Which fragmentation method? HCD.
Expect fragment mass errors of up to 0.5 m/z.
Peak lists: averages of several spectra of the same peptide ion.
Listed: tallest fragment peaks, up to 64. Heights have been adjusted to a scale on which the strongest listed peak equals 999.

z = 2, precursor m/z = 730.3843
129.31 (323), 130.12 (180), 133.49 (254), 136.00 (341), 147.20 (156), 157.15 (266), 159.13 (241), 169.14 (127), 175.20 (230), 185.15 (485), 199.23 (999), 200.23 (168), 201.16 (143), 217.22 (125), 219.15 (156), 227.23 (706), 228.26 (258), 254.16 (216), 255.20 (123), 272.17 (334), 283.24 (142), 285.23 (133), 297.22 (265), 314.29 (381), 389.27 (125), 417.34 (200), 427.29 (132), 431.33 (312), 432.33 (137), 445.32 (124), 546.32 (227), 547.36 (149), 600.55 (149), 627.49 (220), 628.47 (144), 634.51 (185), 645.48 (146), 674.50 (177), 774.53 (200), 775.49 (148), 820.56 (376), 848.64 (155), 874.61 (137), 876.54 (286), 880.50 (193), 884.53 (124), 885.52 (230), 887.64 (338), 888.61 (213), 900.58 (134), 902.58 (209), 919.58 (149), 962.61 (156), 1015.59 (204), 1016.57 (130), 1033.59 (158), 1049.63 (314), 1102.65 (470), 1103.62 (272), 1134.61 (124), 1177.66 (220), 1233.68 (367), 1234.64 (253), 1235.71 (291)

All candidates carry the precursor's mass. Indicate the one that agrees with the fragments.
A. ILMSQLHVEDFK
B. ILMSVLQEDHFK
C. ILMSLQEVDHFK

Option C. Matching the b and y ions to the spectrum gives 8 for A, 8 for B and 11 for C.

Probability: 99%
Peaks accounted for:
a2: 199.23
b2: 227.23
y9: 1102.65
y10: 1233.68
y3: 431.33
y9 isotope: 1103.62
y10 isotope: 1234.64
y7-NH3: 885.52
y4: 546.32
y7: 902.58
y8: 1015.59
y6: 774.53
a4: 417.34
y1: 147.20
y5: 645.48
b4-H2O: 427.29
y8 isotope: 1016.57
b4: 445.32
y7-H2O: 884.53